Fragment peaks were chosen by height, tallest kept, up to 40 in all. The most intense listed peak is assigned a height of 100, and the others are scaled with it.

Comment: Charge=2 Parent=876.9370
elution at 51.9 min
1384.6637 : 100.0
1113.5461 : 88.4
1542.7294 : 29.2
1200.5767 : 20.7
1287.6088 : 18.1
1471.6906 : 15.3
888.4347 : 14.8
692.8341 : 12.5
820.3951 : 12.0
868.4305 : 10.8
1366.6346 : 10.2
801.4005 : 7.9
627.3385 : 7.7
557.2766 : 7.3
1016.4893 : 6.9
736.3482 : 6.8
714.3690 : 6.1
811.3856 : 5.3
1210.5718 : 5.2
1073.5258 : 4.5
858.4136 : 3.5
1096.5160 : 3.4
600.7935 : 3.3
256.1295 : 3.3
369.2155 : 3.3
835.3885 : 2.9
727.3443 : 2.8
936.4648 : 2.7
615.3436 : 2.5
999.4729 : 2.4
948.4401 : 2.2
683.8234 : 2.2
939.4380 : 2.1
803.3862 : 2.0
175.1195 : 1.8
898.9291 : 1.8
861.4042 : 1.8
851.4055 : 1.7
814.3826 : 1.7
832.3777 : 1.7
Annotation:
175.1195  y1
627.3385  y5
714.3690  y6
801.4005  y7
888.4347  y8
1016.4893  y9
1113.5461  y10
557.2766  y10++
1200.5767  y11
600.7935  y11++
1287.6088  y12
1384.6637  y13
692.8341  y13++
1471.6906  y14
736.3482  y14++
1542.7294  y15
820.3951  y16++
369.2155  b4
999.4729  y9-NH3
1096.5160  y10-NH3
683.8234  y13-H2O++
727.3443  y14-H2O++
811.3856  y16-H2O++
868.4305  precursor-NH3++
256.1295  int PAS
Best candidate: LPASPSSPQSSSPAFHR (99%)
Modifications: none; Molecular formula: C76H117N23O25; Explained intensity: 89%; From protein: M16 family peptidase, putative (BN1205_031390, B9QNA3); Residues: 349-365; Protein's organism: Toxoplasma gondii

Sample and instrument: Species listed for the study: Homo sapiens and Toxoplasma gondii RH. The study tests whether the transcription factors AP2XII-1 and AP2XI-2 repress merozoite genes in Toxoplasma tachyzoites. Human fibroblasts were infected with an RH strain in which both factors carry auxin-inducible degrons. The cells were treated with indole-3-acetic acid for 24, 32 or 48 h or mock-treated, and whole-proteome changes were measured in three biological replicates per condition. Experimental condition: strain: RH AP2XII-1 mAID / AP2XI-2 mAID; material: infected human foreskin fibroblast cells; genotype: AP2XII-1 and AP2XI-2 conditional double knockdown (auxin-inducible degron); treatment: indole-3-acetic acid (AP2 depletion); time: 48 h; medium: DMEM with 10% fetal bovine serum. The protein sample was treated with trypsin for digestion. Data were collected on Q Exactive HF.